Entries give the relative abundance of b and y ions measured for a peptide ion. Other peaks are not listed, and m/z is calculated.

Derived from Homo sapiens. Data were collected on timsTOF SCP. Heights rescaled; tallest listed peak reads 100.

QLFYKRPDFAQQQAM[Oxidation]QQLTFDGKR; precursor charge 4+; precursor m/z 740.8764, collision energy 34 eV
```text
m/z 360.235 (100) "y3"
m/z 362.193 (34) "y6^2+"
m/z 418.735 (66) "y7^2+"
m/z 475.262 (50) "y4"
m/z 620.311 (60) "y10^2+"
m/z 622.331 (54) "y5"
m/z 633.835 (54) "b10^2+"
m/z 655.830 (57) "y11^2+"
m/z 697.864 (61) "b11^2+"
m/z 723.378 (43) "y6"
m/z 761.894 (54) "b12^2+"
m/z 825.923 (20) "b13^2+"
m/z 836.462 (73) "y7"
m/z 836.478 (58) "b6"
m/z 847.918 (49) "y14^2+"
m/z 861.442 (39) "b14^2+"
m/z 883.436 (59) "y15^2+"
m/z 934.959 (19) "b15^2+"
m/z 964.521 (61) "y8"
m/z 998.989 (40) "b16^2+"
m/z 1092.580 (10) "y9"
m/z 1329.642 (20) "b22^2+"
```

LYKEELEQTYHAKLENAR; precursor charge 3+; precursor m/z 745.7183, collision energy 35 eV
```text
m/z 277.155 (71) "b2"
m/z 360.199 (54) "y3"
m/z 401.233 (56) "y7^2+"
m/z 405.250 (63) "b3"
m/z 453.234 (44) "b7^2+"
m/z 469.762 (53) "y8^2+"
m/z 489.242 (40) "y4"
m/z 517.264 (83) "b8^2+"
m/z 534.292 (72) "b4"
m/z 551.294 (49) "y9^2+"
m/z 601.817 (53) "y10^2+"
m/z 602.326 (65) "y5"
m/z 663.335 (57) "b5"
m/z 665.847 (76) "y11^2+"
m/z 730.368 (49) "y12^2+"
m/z 730.421 (73) "y6"
m/z 776.419 (22) "b6"
m/z 786.910 (83) "y13^2+"
m/z 801.458 (49) "y7"
m/z 817.415 (55) "b13^2+"
m/z 851.431 (60) "y14^2+"
m/z 915.953 (62) "y15^2+"
m/z 938.517 (53) "y8"
m/z 980.000 (100) "y16^2+"
m/z 1101.580 (46) "y9"
```

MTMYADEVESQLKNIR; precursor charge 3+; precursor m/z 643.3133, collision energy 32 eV
```text
m/z 233.095 (72) "b2"
m/z 265.674 (23) "y4^2+"
m/z 288.203 (17) "y2"
m/z 322.216 (14) "y5^2+"
m/z 364.136 (47) "b3"
m/z 402.246 (39) "y3"
m/z 429.761 (24) "y7^2+"
m/z 494.283 (44) "y8^2+"
m/z 527.199 (3) "b4"
m/z 530.341 (61) "y4"
m/z 543.817 (22) "y9^2+"
m/z 598.236 (17) "b5"
m/z 608.338 (41) "y10^2+"
m/z 643.425 (10) "y5"
m/z 665.852 (33) "y11^2+"
m/z 701.370 (100) "y12^2+"
m/z 713.263 (21) "b6"
m/z 771.484 (30) "y6"
m/z 782.902 (87) "y13^2+"
m/z 842.306 (14) "b7"
m/z 848.422 (34) "y14^2+"
m/z 858.516 (35) "y7"
m/z 898.946 (26) "y15^2+"
m/z 941.374 (16) "b8"
m/z 987.558 (17) "y8"
m/z 1086.627 (20) "y9"
m/z 1215.669 (3) "y10"
m/z 1330.696 (11) "y11"
m/z 1401.733 (15) "y12"
```

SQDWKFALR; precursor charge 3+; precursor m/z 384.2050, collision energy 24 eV
```text
m/z 288.203 (41) "y2"
m/z 359.240 (50) "y3"
m/z 468.259 (39) "y7^2+"
m/z 506.309 (67) "y4"
m/z 634.404 (100) "y5"
m/z 820.483 (21) "y6"
```

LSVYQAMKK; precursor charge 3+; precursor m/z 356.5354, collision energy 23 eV
```text
m/z 406.248 (71) "y3"
m/z 477.285 (75) "y4"
m/z 591.314 (96) "b5"
m/z 605.344 (100) "y5"
m/z 768.407 (36) "y6"
m/z 921.486 (20) "b8"
```

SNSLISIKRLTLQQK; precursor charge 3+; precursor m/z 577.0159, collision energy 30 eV
```text
m/z 275.171 (35) "y2"
m/z 289.114 (100) "b3"
m/z 402.198 (48) "b4"
m/z 403.230 (57) "y3"
m/z 422.250 (33) "b8^2+"
m/z 443.777 (44) "y7^2+"
m/z 507.825 (45) "y8^2+"
m/z 515.282 (36) "b5"
m/z 516.314 (6) "y4"
m/z 564.367 (58) "y9^2+"
m/z 607.883 (74) "y10^2+"
m/z 617.362 (35) "y5"
m/z 664.425 (82) "y11^2+"
m/z 720.967 (31) "y12^2+"
m/z 730.446 (19) "y6"
m/z 764.483 (61) "y13^2+"
m/z 821.504 (44) "y14^2+"
m/z 886.547 (38) "y7"
m/z 1014.642 (38) "y8"
m/z 1214.758 (33) "y10"
```

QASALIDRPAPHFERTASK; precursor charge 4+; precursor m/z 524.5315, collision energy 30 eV
```text
m/z 358.172 (23) "b4"
m/z 406.230 (24) "y4"
m/z 419.725 (38) "y7^2+"
m/z 488.254 (100) "y8^2+"
m/z 536.780 (58) "y9^2+"
m/z 562.331 (22) "y5"
m/z 572.299 (41) "y10^2+"
m/z 629.339 (43) "b12^2+"
m/z 691.373 (26) "y6"
m/z 698.876 (28) "y12^2+"
m/z 699.367 (34) "b7"
m/z 756.389 (54) "y13^2+"
m/z 812.931 (51) "y14^2+"
m/z 838.442 (35) "y7"
m/z 975.501 (31) "y8"
m/z 1143.591 (7) "y10"
```